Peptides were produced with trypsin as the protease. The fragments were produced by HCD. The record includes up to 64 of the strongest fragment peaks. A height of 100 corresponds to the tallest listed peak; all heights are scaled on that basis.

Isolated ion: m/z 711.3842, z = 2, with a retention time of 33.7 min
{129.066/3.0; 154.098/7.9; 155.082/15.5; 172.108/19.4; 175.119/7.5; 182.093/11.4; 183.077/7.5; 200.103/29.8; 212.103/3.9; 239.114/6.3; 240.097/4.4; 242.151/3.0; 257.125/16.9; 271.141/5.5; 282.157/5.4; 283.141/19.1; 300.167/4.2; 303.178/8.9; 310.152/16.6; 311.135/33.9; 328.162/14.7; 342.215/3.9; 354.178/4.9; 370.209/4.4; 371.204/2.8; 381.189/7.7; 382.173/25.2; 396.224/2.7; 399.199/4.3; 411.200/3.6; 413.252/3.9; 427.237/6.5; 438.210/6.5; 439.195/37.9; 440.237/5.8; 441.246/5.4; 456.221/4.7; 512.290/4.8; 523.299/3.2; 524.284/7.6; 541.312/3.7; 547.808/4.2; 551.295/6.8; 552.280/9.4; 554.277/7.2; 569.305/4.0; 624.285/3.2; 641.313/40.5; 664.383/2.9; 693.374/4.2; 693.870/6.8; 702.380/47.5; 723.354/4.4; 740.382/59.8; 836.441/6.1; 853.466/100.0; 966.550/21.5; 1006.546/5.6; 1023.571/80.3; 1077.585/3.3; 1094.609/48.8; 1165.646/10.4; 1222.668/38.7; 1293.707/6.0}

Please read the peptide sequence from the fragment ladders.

Precursor (2+) at m/z 711.3842: neutral mass 1420.754 Da.

We read the y series from the C-terminus, starting from water plus a proton (19.018):
y1 175.119: +156.101 = R
y(n) 303.178: +128.059 = a gap that may be Q, or A + G (this step gives no order)
y(n) 440.237: +137.059 = H
y(n) 554.277: +114.040 = N
y(n) 641.313: +87.036 = S
y(n) 740.382: +99.069 = V
y(n) 853.466: +113.084 = L/I
y(n) 966.550: +113.084 = L/I
y(n) 1023.571: +57.021 = G
y(n) 1094.609: +71.038 = A
y(n) 1165.646: +71.037 = A
y(n) 1222.668: +57.022 = G
y(n) 1293.707: +71.039 = A
Subtract the last y ion from the whole peptide (MH+): 128.05 = Q

The b series goes from the N-terminus, and its starting value is a proton (1.007):
b2 200.103: +199.096 = a gap that may be A + Q (this step gives no order)
b3 257.125: +57.022 = G
b4 328.162: +71.037 = A
b5 399.199: +71.037 = A
b6 456.221: +57.022 = G
b7 569.305: +113.084 = L/I

Sequence with mass gaps: QAGAAGLLVSNH{128.059}R. Each L may be isoleucine.

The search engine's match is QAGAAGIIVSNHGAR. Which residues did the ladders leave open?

The gap of 128.059 is GA, calculated 128.059.
Whole peptide: calculated 1420.754 Da, measured 1420.754.

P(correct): 0.99
Peak identities:
mz,ion
175.119,y_1
303.178,y_3
440.237,y_4
554.277,y_5
641.313,y_6
740.382,y_7
853.466,y_8
427.237,y_8 2+
966.550,y_9
1023.571,y_10
512.290,y_10 2+
1094.609,y_11
547.808,y_11 2+
1165.646,y_12
1222.668,y_13
1293.707,y_14
200.103,b_2
257.125,b_3
328.162,b_4
399.199,b_5
456.221,b_6
569.305,b_7
624.285,y_6-NH3
723.354,y_7-NH3
836.441,y_8-NH3
1006.546,y_10-NH3
1077.585,y_11-NH3
182.093,b_2-H2O
183.077,b_2-NH3
239.114,b_3-H2O
240.097,b_3-NH3
310.152,b_4-H2O
311.135,b_4-NH3
381.189,b_5-H2O
382.173,b_5-NH3
438.210,b_6-H2O
439.195,b_6-NH3
551.295,b_7-H2O
552.280,b_7-NH3
664.383,b_8-H2O
172.108,a_2
300.167,a_4
371.204,a_5
541.312,a_7
702.380,parent-H2O 2+
129.066,int(AG)
242.151,int(AGI)
271.141,int(AGAA)